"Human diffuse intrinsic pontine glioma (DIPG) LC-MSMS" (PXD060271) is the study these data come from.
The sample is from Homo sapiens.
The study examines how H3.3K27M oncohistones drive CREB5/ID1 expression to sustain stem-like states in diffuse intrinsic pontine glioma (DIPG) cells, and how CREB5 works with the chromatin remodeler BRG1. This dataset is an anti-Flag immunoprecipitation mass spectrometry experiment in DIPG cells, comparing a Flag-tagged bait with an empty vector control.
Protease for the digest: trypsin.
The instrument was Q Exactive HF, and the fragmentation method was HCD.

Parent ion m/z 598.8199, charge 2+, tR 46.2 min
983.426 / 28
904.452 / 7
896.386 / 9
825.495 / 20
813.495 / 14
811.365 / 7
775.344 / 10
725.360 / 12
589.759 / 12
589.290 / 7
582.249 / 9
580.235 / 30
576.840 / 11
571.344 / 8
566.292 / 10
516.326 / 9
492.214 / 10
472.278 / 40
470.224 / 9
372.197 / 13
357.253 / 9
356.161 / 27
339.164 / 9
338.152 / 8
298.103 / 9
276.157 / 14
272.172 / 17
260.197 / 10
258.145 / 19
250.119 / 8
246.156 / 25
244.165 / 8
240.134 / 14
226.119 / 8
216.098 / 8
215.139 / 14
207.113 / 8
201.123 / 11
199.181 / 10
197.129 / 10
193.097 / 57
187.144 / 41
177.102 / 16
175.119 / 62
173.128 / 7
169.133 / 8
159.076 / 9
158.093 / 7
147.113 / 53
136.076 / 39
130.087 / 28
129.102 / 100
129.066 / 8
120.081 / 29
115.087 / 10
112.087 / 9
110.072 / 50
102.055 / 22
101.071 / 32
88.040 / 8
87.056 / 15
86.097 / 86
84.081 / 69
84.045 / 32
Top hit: [+57.0215]-YYNKVPVEK (0.75)
Observed mass: 1195.625 Da
Assigned peaks:
147.113,y1 +K
276.157,y2 +E
472.278,y4 +PV
571.344,y5 +V
813.495,y7 +NK
725.360,b5
129.102,y1-H2O
130.087,y1-NH3
258.145,y2-H2O
904.452,b7-NH3
193.097,a1
356.161,a2
84.045,immonium E-H2O
84.081,immonium K-NH3
87.056,immonium N
102.055,immonium E
136.076,immonium Y